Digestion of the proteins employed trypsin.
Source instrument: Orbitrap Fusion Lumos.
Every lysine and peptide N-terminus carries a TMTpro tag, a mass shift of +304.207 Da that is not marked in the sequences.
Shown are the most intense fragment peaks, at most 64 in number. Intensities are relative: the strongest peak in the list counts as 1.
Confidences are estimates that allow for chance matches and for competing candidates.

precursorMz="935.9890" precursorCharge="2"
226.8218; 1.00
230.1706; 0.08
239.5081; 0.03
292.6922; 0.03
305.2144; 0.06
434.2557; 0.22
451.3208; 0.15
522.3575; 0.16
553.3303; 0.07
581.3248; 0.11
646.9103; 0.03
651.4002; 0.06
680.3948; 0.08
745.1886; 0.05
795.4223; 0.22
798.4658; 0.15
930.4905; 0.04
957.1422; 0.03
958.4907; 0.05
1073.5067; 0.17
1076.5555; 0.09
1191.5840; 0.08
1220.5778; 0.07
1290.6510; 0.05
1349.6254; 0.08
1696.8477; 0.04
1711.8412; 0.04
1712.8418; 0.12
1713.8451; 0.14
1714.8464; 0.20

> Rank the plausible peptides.
EFVDYDFEAK
Assignment confidence: high, 99%
Close rivals: none found

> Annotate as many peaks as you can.
305.2144 = whole tag, 434.2557 = b1, 451.3208 = y1, 522.3575 = y2, 553.3303 = a2, 581.3248 = b2, 651.4002 = y3, 680.3948 = b3, 795.4223 = b4, 798.4658 = y4, 930.4905 = a5, 958.4907 = b5, 1073.5067 = b6, 1076.5555 = y6, 1191.5840 = y7, 1220.5778 = b7, 1290.6510 = y8, 1349.6254 = b8

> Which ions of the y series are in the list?
y1, y2, y3, y4, y6, y7 and y8.